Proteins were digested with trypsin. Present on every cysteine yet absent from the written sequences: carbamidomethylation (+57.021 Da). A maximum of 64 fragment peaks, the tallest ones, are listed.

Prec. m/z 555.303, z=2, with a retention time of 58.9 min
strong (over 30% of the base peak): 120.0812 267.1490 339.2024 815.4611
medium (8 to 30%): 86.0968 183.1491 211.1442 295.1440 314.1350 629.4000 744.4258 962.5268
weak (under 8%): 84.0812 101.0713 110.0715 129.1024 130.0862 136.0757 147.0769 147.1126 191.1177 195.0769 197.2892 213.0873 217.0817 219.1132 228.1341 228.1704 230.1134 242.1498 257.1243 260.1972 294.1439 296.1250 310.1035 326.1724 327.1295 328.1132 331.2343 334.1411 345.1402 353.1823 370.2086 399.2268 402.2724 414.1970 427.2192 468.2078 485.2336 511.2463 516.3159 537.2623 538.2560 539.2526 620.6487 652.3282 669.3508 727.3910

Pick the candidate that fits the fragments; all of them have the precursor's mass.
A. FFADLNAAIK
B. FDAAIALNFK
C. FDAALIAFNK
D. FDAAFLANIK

Candidate A.

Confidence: very high
Peak labels: 84.0812 K-NH3 immonium | 86.0968 L/I immonium | 120.0812 F immonium | 129.1024 y1-H2O | 130.0862 y1-NH3 | 147.1126 y1 | 191.1177 int FA-CO | 219.1132 int FA | 228.1341 int LN | 257.1243 int NAA | 260.1972 y2 | 267.1490 a2 | 295.1440 b2 | 331.2343 y3 | 334.1411 int FAD | 370.2086 int LNAA | 399.2268 y8-H2O 2+ | 402.2724 y4 | 414.1970 int ADLN | 516.3159 y5 | 629.4000 y6 | 727.3910 y7-NH3 | 744.4258 y7 | 815.4611 y8 | 962.5268 y9